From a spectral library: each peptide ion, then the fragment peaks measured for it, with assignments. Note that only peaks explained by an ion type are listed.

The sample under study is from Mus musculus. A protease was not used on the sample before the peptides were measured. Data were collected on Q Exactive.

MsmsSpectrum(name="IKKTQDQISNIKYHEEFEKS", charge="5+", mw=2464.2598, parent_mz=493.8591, ions=[
    (102.055,33,"imm E"),
    (106.050,32,"y1"),
    (110.071,51,"imm H"),
    (120.081,61,"imm F"),
    (136.075,31,"imm Y"),
    (234.144,42,"y2"),
    (242.185,22,"b2"),
    (311.145,14,"y5-H2O++"),
    (510.254,25,"y4"),
    (578.819,15,"b10++"),
    (639.291,24,"y5"),
    (714.411,14,"b6"),
    (814.476,15,"a7"),
    (825.444,19,"b7-NH3"),
    (842.469,26,"b7"),
    (1196.556,43,"y9"),
    (1405.665,24,"y11-H2O"),
    (1423.688,56,"y11"),
    (1510.710,100,"y12"),
    (1956.004,52,"b16"),
    (2224.073,33,"y18"),
    (2335.149,71,"y19-NH3"),
    (2352.168,83,"y19")
])
ID confidence: almost certain, 99%

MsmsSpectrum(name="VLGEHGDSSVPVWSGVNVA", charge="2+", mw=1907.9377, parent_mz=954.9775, ions=[
    (110.071,13,"imm H"),
    (159.091,31,"imm W"),
    (169.097,8,"internal SV-H2O"),
    (169.134,13,"internal VP-CO"),
    (186.124,24,"internal VN-CO"),
    (187.108,7,"internal SV"),
    (197.128,16,"internal VP"),
    (214.118,31,"internal VN"),
    (226.118,12,"internal SGV-H2O"),
    (244.129,11,"internal SGV"),
    (271.140,12,"internal GVN"),
    (358.171,12,"internal SGVN"),
    (370.209,10,"internal GVNV"),
    (383.206,13,"internal PVW"),
    (470.239,10,"internal PVWS"),
    (536.282,10,"b5"),
    (626.324,19,"internal PVWSGV"),
    (708.323,14,"b7"),
    (732.368,8,"y7"),
    (795.358,14,"b8"),
    (864.380,28,"b9-H2O"),
    (882.390,17,"b9"),
    (928.489,18,"y9"),
    (946.454,7,"precursor-NH3++"),
    (963.451,84,"b10-H2O"),
    (981.462,100,"b10"),
    (1177.584,65,"b12"),
    (1363.667,32,"b13"),
    (1489.704,31,"b15-H2O"),
    (1507.714,17,"b15"),
    (1801.879,7,"b18-H2O"),
    (1819.902,31,"b18")
])
ID confidence: almost certain, 99%

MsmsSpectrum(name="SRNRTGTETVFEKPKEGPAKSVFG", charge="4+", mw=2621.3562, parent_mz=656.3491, ions=[
    (102.055,3,"imm E"),
    (120.081,12,"imm F"),
    (141.102,3,"internal PA-CO"),
    (159.112,4,"internal SV-CO"),
    (169.097,3,"internal PA"),
    (187.107,2,"internal SV"),
    (223.107,9,"y2"),
    (226.119,2,"internal GPA"),
    (226.154,5,"internal KP"),
    (551.784,2,"b10++"),
    (762.409,2,"y8"),
    (902.444,3,"b8"),
    (1116.616,5,"y11"),
    (1249.627,6,"b11"),
    (1311.684,100,"precursor++"),
    (1378.667,20,"b12"),
    (1506.761,30,"b13"),
    (1603.809,3,"b14"),
    (1731.913,9,"b15"),
    (2086.061,21,"b19"),
    (2214.156,25,"b20"),
    (2265.168,23,"y21"),
    (2283.174,6,"b21-H2O"),
    (2301.192,20,"b21"),
    (2361.227,8,"y22-H2O"),
    (2372.260,10,"a22"),
    (2382.221,6,"b22-H2O"),
    (2400.254,40,"b22"),
    (2519.333,27,"a23"),
    (2547.321,21,"b23")
])
ID confidence: almost certain, 99%